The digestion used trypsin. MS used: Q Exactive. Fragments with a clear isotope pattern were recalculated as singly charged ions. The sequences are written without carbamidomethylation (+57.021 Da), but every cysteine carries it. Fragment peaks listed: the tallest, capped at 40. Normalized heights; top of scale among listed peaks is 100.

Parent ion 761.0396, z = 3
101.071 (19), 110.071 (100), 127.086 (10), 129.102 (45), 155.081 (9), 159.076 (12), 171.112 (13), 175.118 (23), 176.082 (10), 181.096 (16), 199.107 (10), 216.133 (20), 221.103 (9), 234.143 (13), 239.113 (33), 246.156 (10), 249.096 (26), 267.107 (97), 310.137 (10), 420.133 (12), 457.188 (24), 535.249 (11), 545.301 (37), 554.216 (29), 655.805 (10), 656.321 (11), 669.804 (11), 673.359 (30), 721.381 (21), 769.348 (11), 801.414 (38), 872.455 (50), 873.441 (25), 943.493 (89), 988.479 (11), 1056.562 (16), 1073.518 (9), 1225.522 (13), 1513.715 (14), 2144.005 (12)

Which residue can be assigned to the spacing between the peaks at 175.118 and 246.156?
The residue matching the gap of 71.038 is alanine (A), residue mass 71.037.

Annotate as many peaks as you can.
110.071 imm(H) | 267.107 b2 | 943.493 y9 | 872.455 y8 | 801.414 y7 | 545.301 y5 | 239.113 a2 | 673.359 y6 | 554.216 b5 | 249.096 b2-18 | 457.188 int. PTEE | 175.118 y1 | 216.133 int. SK | 101.071 imm(Q) | 1056.562 y10 | 181.096 int. PT-18 | 1225.522 b11 | 171.112 int. PT-28 | 159.076 int. SA | 2144.005 y20 | 769.348 b7 | 669.804 b12^2 | 656.321 y6-17 | 246.156 y2 | 199.107 int. PT

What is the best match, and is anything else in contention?
1. HESAESKPTEEIAAQQGEIAR, 99%

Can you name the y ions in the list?
y1, y2, y5, y6, y7, y8, y9, y10 and y20.

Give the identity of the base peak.
mz=110.071; ion=imm(H); description=the immonium ion of histidine

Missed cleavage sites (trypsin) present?
None present.

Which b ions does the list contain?
b2, b5, b7, b11 and b12.